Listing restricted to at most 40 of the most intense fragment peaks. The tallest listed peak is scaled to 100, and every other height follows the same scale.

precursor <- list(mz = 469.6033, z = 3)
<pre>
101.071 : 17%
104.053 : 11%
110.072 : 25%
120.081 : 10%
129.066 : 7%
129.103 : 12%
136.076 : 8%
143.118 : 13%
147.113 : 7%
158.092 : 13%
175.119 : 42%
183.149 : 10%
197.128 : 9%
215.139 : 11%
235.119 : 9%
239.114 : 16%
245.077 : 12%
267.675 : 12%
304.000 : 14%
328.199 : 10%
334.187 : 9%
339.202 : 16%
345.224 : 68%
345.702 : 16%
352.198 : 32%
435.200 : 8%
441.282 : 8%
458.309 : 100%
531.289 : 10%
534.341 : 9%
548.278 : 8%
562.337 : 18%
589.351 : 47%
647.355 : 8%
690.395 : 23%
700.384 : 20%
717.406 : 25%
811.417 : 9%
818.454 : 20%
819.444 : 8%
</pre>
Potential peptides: {"LTHPLQQMLGLR": "99%"}
Modified residues: none | Theoretical neutral mass: 1405.7864 Da | Error: +1.2 ppm | Explained intensity: 80% | Backbone bonds with an ion: 9 of 11 | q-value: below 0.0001 | Organism: Helicobacter cinaedi | Observed mass: 1405.788 Da | Residues whose order the peaks leave open: P4-L5, G10-L11
Identified fragments: imm Q = 101.071; imm M = 104.053; imm H = 110.072; y1-NH3 = 158.092; y1 = 175.119; b2-H2O = 197.128; b2 = 215.139; int(HP) = 235.119; int(TH) = 239.114; y3-NH3 = 328.199; b3-H2O = 334.187; int(PLQ) = 339.202; y3 = 345.224; b6²⁺ = 345.702; b3 = 352.198; y4-NH3 = 441.282; y4 = 458.309; a5 = 534.341; b5 = 562.337; y5 = 589.351; y11²⁺ = 647.355; b6 = 690.395; y6-NH3 = 700.384; y6 = 717.406; b7 = 818.454

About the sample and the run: Sample species: Helicobacter cinaedi CCUG 18818 = ATCC BAA-847. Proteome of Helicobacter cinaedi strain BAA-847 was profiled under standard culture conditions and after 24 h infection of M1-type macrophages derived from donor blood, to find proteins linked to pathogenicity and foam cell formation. Experimental condition: strain: ATCC BAA-847. The digestion used trypsin. Run on Q Exactive HF.